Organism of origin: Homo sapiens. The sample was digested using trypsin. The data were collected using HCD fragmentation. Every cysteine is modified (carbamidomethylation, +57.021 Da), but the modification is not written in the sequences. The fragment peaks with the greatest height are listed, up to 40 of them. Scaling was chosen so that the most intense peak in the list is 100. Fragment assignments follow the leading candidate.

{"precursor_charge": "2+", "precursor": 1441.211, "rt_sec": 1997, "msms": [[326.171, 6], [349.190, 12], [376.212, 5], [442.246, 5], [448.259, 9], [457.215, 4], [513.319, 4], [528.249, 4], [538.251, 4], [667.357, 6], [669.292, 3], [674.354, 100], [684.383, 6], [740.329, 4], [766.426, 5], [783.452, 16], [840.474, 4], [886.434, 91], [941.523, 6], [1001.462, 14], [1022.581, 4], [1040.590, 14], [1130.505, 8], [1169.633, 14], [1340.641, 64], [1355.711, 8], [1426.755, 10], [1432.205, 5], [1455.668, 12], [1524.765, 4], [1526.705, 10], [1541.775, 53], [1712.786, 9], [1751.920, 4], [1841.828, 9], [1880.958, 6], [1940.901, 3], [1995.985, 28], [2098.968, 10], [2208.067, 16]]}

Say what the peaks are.
326.171 is internal DPI, 349.190 is y3+, 448.259 is y4+, 457.215 is internal PEVM, 513.319 is b4+, 528.249 is internal PEVMA, 538.251 is internal PDPEV, 667.357 is b6-NH3+, 669.292 is internal PDPEVM, 674.354 is y6+, 684.383 is b6+, 766.426 is b7-NH3+, 783.452 is b7+, 840.474 is b8+, 886.434 is y8+, 941.523 is b9+, 1001.462 is y9+, 1022.581 is b10-H2O+, 1040.590 is b10+, 1130.505 is y10+, 1169.633 is b11+, 1340.641 is y12+, 1355.711 is b12+, 1426.755 is b13+, 1432.205 is p-H2O++, 1455.668 is y13+, 1526.705 is y14+, 1541.775 is b14+, 1712.786 is y15+, 1751.920 is b16+, 1841.828 is y16+, 1880.958 is b17+, 1940.901 is y17+, 1995.985 is b18+, 2098.968 is y19+, 2208.067 is b20+

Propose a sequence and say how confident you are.
VKVWGNVGTVEWADPIEDPDPEVMAK
Est. probability: 0.99
Other candidates: n/a

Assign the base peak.
m/z 674.354 = y6+; the last 6 residues (PEVMAK), charge 1+.

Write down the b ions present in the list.
b4, b6, b7, b8, b9, b10, b11, b12, b13, b14, b16, b17, b18 and b20.

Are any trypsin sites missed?
The peptide has 1, after K2.

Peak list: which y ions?
y3, y4, y6, y8, y9, y10, y12, y13, y14, y15, y16, y17 and y19.